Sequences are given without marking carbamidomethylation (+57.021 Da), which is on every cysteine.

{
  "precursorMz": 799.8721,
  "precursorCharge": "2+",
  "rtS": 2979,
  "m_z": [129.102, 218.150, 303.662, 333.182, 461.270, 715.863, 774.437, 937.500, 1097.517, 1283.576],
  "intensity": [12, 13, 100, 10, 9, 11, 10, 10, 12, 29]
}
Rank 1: SDIDACYEALKDAK
ID confidence: 99%
Other candidates: none found
Modifications: only the fixed ones
Monoisotopic mass: 1597.7294 Da
Precursor error: +0.2 ppm
Source protein: 2-isopropylmalate synthase (leuA, A0AAX1K392)
Location: 78-91
Species: Streptococcus mutans
Stretches of unproven order: S1-I3, D4-A5, E8-L10, A13-K14
Peaks accounted for: {"129.10": "y1-18", "218.15": "y2", "333.18": "y3", "461.27": "y4", "774.44": "y7", "937.50": "y8", "1097.52": "y9", "1283.58": "y11"}

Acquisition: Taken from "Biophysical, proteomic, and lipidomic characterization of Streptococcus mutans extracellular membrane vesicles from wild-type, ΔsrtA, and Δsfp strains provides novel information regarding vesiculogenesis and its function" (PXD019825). The sample comes from Streptococcus mutans serotype C. Experimental condition: material: cytoplasmic membrane; medium: Terleckyj defined medium; genotype: wild type. Proteins were subjected to digestion with trypsin. The data come from Q Exactive HF.